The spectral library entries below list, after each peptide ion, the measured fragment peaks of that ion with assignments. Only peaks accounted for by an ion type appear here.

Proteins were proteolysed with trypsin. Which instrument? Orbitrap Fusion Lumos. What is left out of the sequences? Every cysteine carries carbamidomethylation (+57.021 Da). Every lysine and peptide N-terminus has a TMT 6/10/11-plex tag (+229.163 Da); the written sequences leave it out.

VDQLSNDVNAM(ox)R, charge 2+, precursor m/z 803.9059
158.092 28 y(1)-NH3
175.119 80 y(1)
230.170 237 tag ion
258.156 18 y(2)-CH4SO
301.243 80 a(1)
317.109 31 SND internal
329.193 15 y(3)-CH4SO
329.238 80 b(1)
443.235 17 y(4)-CH4SO
444.265 266 b(2)
542.304 246 y(5)-CH4SO
544.329 32 a(3)
572.324 132 b(3)
606.303 19 y(5)
657.413 39 a(4)
685.408 111 b(4)
771.374 18 y(7)-CH4SO
771.907 999 p-CH4SO++
772.440 37 b(5)
858.406 62 y(8)-CH4SO
858.490 12 a(6)
886.482 21 b(6)
971.488 53 y(9)-CH4SO
973.515 17 a(7)
1001.509 264 b(7)
1072.579 24 a(8)
1099.547 143 y(10)-CH4SO
1100.575 70 b(8)
1214.579 90 y(11)-CH4SO
1285.655 29 b(10)
Estimated confidence: 0.99

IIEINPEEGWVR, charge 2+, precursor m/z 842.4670
159.091 220 W immonium
175.118 411 y(1)
227.102 72 PE internal
230.169 999 tag ion
243.133 65 IE internal
244.107 81 GW internal
257.160 100 y(2)-NH3
274.187 99 y(2)
315.258 431 a(1)
341.144 57 NPE internal
343.253 652 b(1)
356.144 96 PEE internal
428.342 82 a(2)
456.336 276 b(2)
500.260 73 y(4)-NH3
517.286 423 y(4)
557.384 102 a(3)
585.379 669 b(3)
599.246 86 PEEGW internal
646.328 269 y(5)
698.462 338 b(4)
812.506 569 b(5)
833.460 128 p-H2O++
855.395 118 y(7)-NH3
872.422 312 y(7)
969.440 155 y(8)-NH3
986.465 246 y(8)
1099.548 274 y(9)
1224.661 128 b(9)
1228.590 277 y(10)
1341.674 509 y(11)
Estimated confidence: 0.99